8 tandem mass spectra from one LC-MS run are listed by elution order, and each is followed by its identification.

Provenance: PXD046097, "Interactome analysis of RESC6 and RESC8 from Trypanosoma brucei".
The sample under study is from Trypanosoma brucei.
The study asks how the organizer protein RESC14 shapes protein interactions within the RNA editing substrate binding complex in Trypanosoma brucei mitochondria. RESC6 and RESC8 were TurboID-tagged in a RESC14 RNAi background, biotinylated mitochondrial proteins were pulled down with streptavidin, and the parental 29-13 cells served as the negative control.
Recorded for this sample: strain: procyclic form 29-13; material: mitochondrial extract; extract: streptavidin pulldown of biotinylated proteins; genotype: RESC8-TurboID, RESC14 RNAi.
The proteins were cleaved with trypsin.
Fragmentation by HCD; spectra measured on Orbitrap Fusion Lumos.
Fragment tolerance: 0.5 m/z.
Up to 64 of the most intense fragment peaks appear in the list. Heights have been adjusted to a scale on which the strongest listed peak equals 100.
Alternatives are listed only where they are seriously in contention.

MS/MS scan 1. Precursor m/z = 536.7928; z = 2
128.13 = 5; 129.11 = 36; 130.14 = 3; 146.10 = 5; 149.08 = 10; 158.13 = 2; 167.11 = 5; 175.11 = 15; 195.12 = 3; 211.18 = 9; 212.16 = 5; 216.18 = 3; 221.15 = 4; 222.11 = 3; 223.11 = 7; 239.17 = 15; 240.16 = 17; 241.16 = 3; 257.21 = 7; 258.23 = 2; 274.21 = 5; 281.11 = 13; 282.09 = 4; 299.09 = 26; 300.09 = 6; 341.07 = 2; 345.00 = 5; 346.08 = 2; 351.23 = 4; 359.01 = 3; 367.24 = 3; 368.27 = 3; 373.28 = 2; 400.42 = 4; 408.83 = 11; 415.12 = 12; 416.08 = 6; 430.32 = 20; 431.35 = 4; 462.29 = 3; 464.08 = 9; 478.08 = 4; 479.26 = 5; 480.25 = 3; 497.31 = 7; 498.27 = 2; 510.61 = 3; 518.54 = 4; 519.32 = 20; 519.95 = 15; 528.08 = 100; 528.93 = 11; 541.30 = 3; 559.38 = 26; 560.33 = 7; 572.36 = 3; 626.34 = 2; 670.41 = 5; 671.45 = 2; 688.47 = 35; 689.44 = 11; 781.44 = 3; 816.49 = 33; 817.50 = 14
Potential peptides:
#1 QQKEEGVVR	0.99
Annotation:
mz,ion
528.08,prec-H2O²⁺
688.47,y6
816.49,y7
559.38,y5
430.32,y4
240.16,b2-NH3
175.11,y1
239.17,b2-H2O
817.50,y7 iso1
408.83,y7²⁺
689.44,y6 iso1
497.31,b4-NH3
560.33,y5 iso1
670.41,y6-H2O
274.21,y2
431.35,y4 iso1
541.30,y5-H2O
367.24,b3-H2O
781.44,b7-H2O
373.28,y3
626.34,b5-NH3
498.27,b4-NH3 iso1
158.13,y1-NH3

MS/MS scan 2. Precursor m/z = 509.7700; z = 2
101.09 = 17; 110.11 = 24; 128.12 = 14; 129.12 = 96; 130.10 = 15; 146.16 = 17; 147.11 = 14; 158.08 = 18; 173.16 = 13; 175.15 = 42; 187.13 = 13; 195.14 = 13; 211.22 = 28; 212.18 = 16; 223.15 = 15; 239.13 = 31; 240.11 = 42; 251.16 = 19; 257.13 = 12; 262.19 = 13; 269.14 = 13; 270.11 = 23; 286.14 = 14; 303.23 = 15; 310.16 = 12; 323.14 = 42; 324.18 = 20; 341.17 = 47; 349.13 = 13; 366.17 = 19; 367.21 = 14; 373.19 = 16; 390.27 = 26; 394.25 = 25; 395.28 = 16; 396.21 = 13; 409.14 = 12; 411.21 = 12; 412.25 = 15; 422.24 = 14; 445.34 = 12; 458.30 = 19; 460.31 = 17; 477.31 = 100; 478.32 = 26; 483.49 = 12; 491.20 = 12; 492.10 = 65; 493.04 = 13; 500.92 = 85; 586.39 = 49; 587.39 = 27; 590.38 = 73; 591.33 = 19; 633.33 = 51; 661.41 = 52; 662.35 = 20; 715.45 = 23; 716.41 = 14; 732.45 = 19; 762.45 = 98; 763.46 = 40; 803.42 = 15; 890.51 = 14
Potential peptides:
#1 QQTALSSGAR	0.99
Annotation:
mz,ion
477.31,y5
762.45,y8
500.92,prec-H2O²⁺
590.38,y6
661.41,y7
341.17,b3-NH3
240.11,b2-NH3
175.15,y1
763.46,y8 iso1
239.13,b2-H2O or y5²⁺
478.32,y5 iso1
390.27,y4
662.35,y7 iso1
591.33,y6 iso1
101.09,a1
373.19,y4-NH3
303.23,y3
412.25,b4-NH3
890.51,y9
257.13,b2
411.21,b4-H2O

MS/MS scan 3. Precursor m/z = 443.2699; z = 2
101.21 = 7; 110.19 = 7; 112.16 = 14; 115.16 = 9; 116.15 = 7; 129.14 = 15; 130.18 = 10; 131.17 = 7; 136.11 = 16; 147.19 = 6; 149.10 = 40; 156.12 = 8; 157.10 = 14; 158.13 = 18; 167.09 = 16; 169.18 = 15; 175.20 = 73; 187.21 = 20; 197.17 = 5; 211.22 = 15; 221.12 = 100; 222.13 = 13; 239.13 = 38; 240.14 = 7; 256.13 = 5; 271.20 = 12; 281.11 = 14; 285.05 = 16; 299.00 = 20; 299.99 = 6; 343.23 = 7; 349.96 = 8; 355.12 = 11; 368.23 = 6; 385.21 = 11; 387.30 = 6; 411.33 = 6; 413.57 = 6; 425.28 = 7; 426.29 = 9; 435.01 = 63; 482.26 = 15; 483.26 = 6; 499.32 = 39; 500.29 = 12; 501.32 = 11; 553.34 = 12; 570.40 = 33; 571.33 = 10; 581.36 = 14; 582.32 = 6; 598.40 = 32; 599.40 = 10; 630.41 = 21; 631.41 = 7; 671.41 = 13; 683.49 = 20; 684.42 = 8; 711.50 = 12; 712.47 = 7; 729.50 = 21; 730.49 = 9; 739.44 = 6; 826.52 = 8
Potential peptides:
#1 RVENVLR	0.99
Annotation:
mz,ion
175.20,y1
499.32,b4
239.13,b2-NH3
598.40,b5
729.50,y6
630.41,y5
683.49,a6
158.13,y1-NH3
129.14,a1
482.26,b4-NH3
581.36,b5-NH3
157.10,y1-H2O
271.20,y2-NH3
711.50,b6
500.29,b4 iso1
501.32,y4
385.21,b3
599.40,b5 iso1
730.49,y6 iso1
631.41,y5 iso1
387.30,y3
582.32,b5-NH3 iso1
483.26,b4-NH3 iso1
368.23,b3-NH3
256.13,b2

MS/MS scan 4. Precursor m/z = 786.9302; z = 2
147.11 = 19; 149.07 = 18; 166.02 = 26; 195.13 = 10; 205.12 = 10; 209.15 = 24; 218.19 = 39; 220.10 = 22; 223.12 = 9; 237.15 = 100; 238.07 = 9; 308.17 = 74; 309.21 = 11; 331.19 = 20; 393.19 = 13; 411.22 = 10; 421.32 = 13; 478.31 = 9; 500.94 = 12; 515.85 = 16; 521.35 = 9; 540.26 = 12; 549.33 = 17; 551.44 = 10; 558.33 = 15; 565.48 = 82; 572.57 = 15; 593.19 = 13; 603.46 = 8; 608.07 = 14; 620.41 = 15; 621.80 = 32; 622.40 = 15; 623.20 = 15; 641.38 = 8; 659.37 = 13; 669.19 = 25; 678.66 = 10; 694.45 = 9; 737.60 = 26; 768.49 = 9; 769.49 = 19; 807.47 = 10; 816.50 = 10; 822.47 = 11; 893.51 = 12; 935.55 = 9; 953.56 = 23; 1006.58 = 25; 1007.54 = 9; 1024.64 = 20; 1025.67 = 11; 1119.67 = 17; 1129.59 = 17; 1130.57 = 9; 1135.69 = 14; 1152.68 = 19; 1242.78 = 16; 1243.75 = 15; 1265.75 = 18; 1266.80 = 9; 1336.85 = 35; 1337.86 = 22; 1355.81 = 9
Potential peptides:
#1 VHALQAHQDELLAK	0.99
Annotation:
mz,ion
237.15,b2
565.48,b10²⁺
308.17,b3
218.19,y2
1336.85,y12
621.80,b11²⁺
737.60,y13²⁺
1006.58,y9-H2O
209.15,a2
953.56,y8
1337.86,y12 iso1
1024.64,y9
331.19,y3
1152.68,y10
147.11,y1
1265.75,y11
1129.59,b10
549.33,b5
1242.78,b11
620.41,b6
1243.75,b11 iso1
421.32,b4
500.94,b9²⁺
1025.67,y9 iso1
816.50,y7
521.35,a5
935.55,y8-H2O
1130.57,b10 iso1
1266.80,y11 iso1
1355.81,b12
603.46,b6-NH3

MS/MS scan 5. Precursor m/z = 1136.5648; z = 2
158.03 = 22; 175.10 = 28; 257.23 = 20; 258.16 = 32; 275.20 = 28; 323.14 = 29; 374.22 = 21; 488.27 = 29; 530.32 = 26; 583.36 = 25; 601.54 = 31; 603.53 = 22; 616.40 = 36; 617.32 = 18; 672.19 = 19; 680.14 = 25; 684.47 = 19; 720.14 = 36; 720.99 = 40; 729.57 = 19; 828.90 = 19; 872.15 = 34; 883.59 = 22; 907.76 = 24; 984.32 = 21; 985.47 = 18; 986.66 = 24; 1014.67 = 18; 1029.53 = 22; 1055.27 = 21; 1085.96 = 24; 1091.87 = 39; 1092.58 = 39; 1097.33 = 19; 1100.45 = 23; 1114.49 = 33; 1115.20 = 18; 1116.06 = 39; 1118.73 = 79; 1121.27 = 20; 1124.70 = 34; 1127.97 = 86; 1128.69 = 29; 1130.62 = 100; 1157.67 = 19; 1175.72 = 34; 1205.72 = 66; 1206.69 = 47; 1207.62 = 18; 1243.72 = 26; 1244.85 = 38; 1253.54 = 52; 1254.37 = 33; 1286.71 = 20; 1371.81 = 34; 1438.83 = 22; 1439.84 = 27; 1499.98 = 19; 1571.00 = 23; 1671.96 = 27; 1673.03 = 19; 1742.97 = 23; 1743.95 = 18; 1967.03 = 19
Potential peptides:
#1 GGSEGAAATAQKQEEQIQNVQK	0.99
Annotation:
mz,ion
1127.97,prec-H2O²⁺
616.40,y5
872.15,y15²⁺
1371.81,y11
258.16,y2-NH3
601.54,b8
488.27,y4
275.20,y2
1671.96,y14
530.32,b7
1243.72,y10
583.36,b8-H2O
986.66,y8
907.76,y16²⁺
1571.00,y13
1742.97,y15
883.59,b11-H2O
1029.53,b12
374.22,y3
257.23,y2-H2O
1286.71,b14
1157.67,b13
1673.03,y14 iso1
828.90,b17²⁺
684.47,b9-H2O
729.57,y6
1499.98,y12
617.32,y5 iso1
1743.95,y15 iso1

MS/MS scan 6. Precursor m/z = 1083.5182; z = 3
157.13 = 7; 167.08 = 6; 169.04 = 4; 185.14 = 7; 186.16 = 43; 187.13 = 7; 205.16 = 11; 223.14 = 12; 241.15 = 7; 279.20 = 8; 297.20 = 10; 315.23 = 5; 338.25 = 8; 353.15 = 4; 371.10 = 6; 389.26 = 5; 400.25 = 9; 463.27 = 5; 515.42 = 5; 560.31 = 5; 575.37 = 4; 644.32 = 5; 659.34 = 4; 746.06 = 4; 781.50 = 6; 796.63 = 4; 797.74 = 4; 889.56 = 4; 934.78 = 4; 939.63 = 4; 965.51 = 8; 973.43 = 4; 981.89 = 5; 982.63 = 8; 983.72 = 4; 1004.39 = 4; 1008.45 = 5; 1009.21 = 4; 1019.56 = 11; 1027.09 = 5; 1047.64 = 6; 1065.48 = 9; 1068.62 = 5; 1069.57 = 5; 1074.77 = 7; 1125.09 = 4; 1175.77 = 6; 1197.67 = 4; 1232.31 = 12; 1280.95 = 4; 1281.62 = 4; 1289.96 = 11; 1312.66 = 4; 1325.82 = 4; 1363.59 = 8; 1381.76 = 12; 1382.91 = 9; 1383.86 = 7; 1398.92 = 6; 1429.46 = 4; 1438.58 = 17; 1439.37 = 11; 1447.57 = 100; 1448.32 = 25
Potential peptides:
#1 GLGKPAFDITNEHSQYSGGELHEHEDRPK	0.99
Annotation:
mz,ion
1447.57,y25²⁺
1438.58,y25-H2O²⁺ or y25-NH3²⁺
1232.31,y21²⁺
1289.96,y22²⁺
400.25,y3
965.51,y25³⁺
338.25,b4-H2O
1363.59,y23²⁺ or b13-NH3
982.63,b10-H2O
1047.64,y8
1175.77,y20²⁺
1398.92,y24²⁺
781.50,y6
644.32,y5
515.42,y4
1125.09,y19²⁺
746.06,y13²⁺
983.72,b10-H2O iso1

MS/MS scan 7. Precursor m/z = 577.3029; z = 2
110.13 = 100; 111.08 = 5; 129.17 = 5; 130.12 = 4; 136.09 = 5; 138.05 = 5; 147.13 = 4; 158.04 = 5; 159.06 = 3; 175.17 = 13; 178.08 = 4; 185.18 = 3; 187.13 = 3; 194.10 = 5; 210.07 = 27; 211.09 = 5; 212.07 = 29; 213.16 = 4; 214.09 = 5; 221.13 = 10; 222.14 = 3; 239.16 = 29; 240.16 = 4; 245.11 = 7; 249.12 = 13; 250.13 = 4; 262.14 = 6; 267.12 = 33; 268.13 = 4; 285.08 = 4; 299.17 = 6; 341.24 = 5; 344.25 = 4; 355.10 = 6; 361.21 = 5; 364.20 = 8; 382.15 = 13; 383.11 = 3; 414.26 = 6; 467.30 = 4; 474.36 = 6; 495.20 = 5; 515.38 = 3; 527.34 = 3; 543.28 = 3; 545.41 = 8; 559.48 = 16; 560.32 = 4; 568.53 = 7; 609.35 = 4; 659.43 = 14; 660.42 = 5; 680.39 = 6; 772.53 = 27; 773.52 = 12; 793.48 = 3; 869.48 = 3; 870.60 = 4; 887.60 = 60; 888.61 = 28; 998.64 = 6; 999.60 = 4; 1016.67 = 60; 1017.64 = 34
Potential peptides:
#1 HEDLNALVSR	0.99
Annotation:
mz,ion
887.60,y8
1016.67,y9
1017.64,y9 iso1
267.12,b2
239.16,a2
888.61,y8 iso1
772.53,y7
659.43,y6
175.17,y1
249.12,b2-H2O
382.15,b3
773.52,y7 iso1
545.41,y5
364.20,b3-H2O
245.11,y2-NH3
680.39,b6
474.36,y4
998.64,y9-H2O
262.14,y2
660.42,y6 iso1
495.20,b4
361.21,y3
467.30,a4
870.60,y8-NH3
609.35,b5
344.25,y3-NH3
793.48,b7
383.11,b3 iso1
527.34,y5-H2O
869.48,y8-H2O

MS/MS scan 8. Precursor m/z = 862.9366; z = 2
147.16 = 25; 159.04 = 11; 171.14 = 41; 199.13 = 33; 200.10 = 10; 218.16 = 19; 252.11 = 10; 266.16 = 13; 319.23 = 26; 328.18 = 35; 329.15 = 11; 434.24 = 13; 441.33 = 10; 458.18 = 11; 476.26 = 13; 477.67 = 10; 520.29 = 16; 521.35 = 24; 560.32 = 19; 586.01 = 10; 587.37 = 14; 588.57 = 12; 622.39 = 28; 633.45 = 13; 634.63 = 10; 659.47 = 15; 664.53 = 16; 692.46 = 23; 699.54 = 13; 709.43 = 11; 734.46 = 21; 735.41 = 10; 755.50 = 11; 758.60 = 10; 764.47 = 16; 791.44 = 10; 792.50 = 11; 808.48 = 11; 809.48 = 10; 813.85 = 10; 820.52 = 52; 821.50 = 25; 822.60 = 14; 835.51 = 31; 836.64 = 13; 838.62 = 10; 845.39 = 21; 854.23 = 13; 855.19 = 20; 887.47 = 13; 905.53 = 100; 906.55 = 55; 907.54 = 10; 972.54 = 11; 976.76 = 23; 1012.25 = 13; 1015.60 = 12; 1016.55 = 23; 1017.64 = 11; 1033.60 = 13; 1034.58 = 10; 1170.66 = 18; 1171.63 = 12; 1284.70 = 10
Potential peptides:
#1 VVELNHQPWTSDTAK	0.99
Annotation:
mz,ion
905.53,y8
906.55,y8 iso1
820.52,b7
171.14,a2
328.18,b3
199.13,b2
622.39,y6
319.23,y3
821.50,b7 iso1
147.16,y1
521.35,y5
1016.55,y9-NH3
692.46,b6
218.16,y2
1170.66,y10
664.53,a6
854.23,prec-H2O²⁺
1033.60,y9
887.47,y8-H2O
434.24,y4
699.54,y12²⁺
1171.63,y10 iso1
1015.60,y9-H2O
159.04,immonium W
1017.64,y9-NH3 iso1
808.48,y7
792.50,a7
586.01,y10²⁺
1284.70,y11
1034.58,y9 iso1
791.44,y7-NH3
441.33,b4